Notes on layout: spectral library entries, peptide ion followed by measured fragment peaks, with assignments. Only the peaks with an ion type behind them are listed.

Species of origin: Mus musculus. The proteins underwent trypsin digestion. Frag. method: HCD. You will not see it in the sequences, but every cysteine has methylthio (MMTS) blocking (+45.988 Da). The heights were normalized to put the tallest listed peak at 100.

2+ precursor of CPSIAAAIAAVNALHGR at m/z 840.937
173.128 [8] (internal SI-CO)
175.119 [25] (y1)
201.123 [20] (internal SI)
316.078 [33] (b3-H2O)
334.088 [31] (b3)
369.198 [8] (y3)
429.162 [20] (b4-H2O)
518.210 [22] (b5)
571.235 [8] (b6-H2O)
589.248 [21] (b6)
642.273 [10] (b7-H2O)
660.282 [34] (b7)
667.363 [20] (y6)
766.434 [28] (y7)
773.367 [9] (b8)
837.469 [48] (y8)
908.506 [100] (y9)
1021.589 [74] (y10)
1092.625 [77] (y11)
1163.664 [59] (y12)
1234.697 [91] (y13)
Assignment confidence: 0.99

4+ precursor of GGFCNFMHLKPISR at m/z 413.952
175.119 [10] (y1)
177.102 [39] (internal GF-CO)
205.097 [6] (internal GF)
223.155 [6] (internal HL-CO)
234.123 [8] (a3)
236.647 [30] (y4^2)
251.150 [13] (internal HL)
262.119 [6] (b3)
262.151 [13] (y2)
264.047 [19] (internal CN)
269.106 [10] (internal MH)
300.695 [3] (y5^2)
375.235 [12] (y3)
379.245 [6] (internal HLK)
382.190 [5] (internal MHL)
393.158 [3] (internal NFM)
411.115 [9] (b4)
416.176 [9] (internal FMH)
425.766 [49] (y7^2)
464.562 [5] (y11^3)
472.288 [100] (y4)
491.287 [27] (y8^2)
529.260 [3] (internal FMHL)
530.217 [4] (internal NFMH)
564.821 [39] (y9^2)
600.382 [36] (y5)
613.330 [11] (y10-NH3^2)
621.842 [33] (y10^2)
687.828 [3] (y11-NH3^2)
688.329 [4] (y11-NH3^2 13C)
696.341 [19] (y11^2)
696.842 [21] (y11^2 13C)
713.466 [32] (y6)
850.526 [22] (y7)
981.569 [5] (y8)
Assignment confidence: 0.99

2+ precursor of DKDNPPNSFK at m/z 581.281
147.113 [12] (y1)
226.118 [21] (b2-H2O)
244.129 [14] (b2)
294.181 [6] (y2)
341.146 [19] (b3-H2O)
359.156 [19] (b3)
381.216 [4] (y3)
456.169 [11] (b4-NH3)
473.199 [15] (b4)
523.766 [16] (y9^2)
572.275 [8] (precursor-H2O^2)
572.769 [19] (precursor-NH3^2)
592.308 [19] (y5)
671.351 [6] (y6-H2O)
689.361 [100] (y6)
786.378 [6] (y7-NH3)
803.404 [24] (y7)
868.380 [3] (b8)
901.396 [3] (y8-NH3)
918.431 [49] (y8)
1015.447 [2] (b9)
Assignment confidence: 0.99